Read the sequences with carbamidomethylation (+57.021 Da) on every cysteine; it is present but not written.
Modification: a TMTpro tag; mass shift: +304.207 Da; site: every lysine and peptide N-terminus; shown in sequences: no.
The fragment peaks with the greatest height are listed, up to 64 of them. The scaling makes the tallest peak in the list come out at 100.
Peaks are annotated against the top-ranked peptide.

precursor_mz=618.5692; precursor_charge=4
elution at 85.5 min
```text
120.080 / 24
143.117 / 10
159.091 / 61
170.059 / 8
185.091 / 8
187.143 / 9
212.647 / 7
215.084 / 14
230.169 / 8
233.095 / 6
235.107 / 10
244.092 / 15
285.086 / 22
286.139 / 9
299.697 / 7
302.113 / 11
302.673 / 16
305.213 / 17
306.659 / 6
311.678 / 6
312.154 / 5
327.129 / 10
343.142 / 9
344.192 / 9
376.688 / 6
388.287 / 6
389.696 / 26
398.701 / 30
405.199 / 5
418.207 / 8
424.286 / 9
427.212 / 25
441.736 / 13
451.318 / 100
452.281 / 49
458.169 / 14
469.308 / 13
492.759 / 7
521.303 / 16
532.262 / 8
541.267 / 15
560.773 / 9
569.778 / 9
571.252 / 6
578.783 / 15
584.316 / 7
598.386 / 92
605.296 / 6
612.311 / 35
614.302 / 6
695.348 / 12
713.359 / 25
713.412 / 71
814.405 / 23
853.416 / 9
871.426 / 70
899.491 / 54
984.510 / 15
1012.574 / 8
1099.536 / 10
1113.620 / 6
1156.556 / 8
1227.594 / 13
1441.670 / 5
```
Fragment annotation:
  120.080 imm F
  159.091 imm W
  215.084 int(MT-H2O)
  233.095 int(MT)
  244.092 int(DGA)
  286.139 int(GID)
  299.697 y2++
  302.113 int(WD)
  305.213 cleaved tag
  424.286 a1
  441.736 y4-NH3++
  451.318 y1
  452.281 b1
  584.316 a2
  598.386 y2
  612.311 b2
  695.348 b3-H2O
  713.359 b3
  713.412 y3
  814.405 b4
  853.416 b5-H2O
  871.426 b5
  899.491 y4
  984.510 b6
  1012.574 y5
  1099.536 b7
  1113.620 y6
  1156.556 b8
  1227.594 b9
  1441.670 b11-H2O
Proposed peptide: FCTTGIDGAMTIWDFK
Confidence in the match: high, 99%
Modified residues: only the fixed ones
Formula: C100[13C]14H173N21[15N]4O31S2
Calculated mass: 2470.2522 Da
Matched intensity: 68%
Cleavages seen: 15 of 15
Protein: Actin-related protein 2/3 complex subunit 1A (ARPC1A, Q92747)
Species: Homo sapiens
Precursor neutral mass: 2470.248 Da

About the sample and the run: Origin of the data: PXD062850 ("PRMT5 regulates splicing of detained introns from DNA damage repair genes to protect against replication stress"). Organism of origin: Homo sapiens. The sample: material: Merkel cell carcinoma cells. Protease used: trypsin. Data were collected with HCD fragmentation on Orbitrap Eclipse.